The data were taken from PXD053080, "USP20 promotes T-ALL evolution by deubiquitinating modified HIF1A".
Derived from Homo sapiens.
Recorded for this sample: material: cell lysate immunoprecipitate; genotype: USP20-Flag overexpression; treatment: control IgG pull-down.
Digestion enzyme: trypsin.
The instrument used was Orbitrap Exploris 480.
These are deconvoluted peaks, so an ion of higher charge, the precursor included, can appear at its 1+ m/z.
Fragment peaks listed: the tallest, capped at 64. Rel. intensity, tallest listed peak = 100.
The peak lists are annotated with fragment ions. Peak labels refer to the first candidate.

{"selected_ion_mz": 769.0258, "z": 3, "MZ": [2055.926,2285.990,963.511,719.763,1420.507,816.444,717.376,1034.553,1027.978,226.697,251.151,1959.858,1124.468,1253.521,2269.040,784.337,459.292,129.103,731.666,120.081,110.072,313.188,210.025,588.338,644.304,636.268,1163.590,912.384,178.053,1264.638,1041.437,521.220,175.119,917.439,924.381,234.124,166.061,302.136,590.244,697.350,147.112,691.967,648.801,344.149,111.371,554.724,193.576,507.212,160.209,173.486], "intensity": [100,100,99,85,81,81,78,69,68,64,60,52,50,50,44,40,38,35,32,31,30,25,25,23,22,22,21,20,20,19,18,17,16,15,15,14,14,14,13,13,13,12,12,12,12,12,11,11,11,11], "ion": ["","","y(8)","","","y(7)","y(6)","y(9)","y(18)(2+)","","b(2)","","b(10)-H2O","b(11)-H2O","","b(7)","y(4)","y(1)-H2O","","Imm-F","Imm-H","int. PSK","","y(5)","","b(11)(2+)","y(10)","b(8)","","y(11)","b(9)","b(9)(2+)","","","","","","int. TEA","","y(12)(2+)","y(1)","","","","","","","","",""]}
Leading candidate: LHGMSEEQETEAFVEEPSKK
Estimated confidence: 0.99
Mods: none | Theoretical neutral mass: 2304.0580 Da | Explained intensity: 53% | Bonds covered: 12 of 19 | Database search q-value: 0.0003 | Protein: U2 snRNP-associated SURP motif-containing protein (U2SURP, O15042) | Cleavage: one end was not made by the enzyme | Stretches of unproven order: L1-H2, G3-E7, P17-K19